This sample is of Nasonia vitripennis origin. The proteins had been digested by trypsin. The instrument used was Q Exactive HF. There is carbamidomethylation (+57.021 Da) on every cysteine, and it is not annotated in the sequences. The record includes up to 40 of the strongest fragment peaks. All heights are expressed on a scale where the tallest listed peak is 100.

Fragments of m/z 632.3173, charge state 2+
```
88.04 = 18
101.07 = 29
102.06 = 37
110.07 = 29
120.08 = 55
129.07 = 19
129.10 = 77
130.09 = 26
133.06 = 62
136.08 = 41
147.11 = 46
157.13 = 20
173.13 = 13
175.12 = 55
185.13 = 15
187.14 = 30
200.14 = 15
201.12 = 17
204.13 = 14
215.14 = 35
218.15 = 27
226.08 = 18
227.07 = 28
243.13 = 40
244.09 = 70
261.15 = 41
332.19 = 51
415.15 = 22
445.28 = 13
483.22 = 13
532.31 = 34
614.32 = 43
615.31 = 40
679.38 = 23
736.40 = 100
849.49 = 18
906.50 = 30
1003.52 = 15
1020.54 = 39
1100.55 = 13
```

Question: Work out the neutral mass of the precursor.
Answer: 1262.620 Da, where the mass equals 2 times (m/z − 1.00728).

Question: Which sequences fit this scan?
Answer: DQNGLGFSIAGGK - near certain

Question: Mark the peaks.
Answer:
| m/z | ion |
|---|---|
| 736.40 | y8 |
| 129.10 | y1-H2O |
| 244.09 | b2 |
| 120.08 | imm(F) |
| 332.19 | y4 |
| 147.11 | y1 |
| 261.15 | y3 |
| 1020.54 | y11 |
| 532.31 | y6 |
| 906.50 | y10 |
| 101.07 | imm(Q) |
| 227.07 | b2-NH3 |
| 130.09 | y1-NH3 |
| 679.38 | y7 |
| 415.15 | b4 |
| 157.13 | int. IA-CO |
| 129.07 | int. AG |
| 88.04 | a1 |
| 849.49 | y9 |
| 226.08 | b2-H2O |
| 201.12 | int. SI |
| 1003.52 | y11-NH3 |
| 185.13 | int. IA |
| 204.13 | y2 |
| 173.13 | int. SI-CO |
| 445.28 | y5 |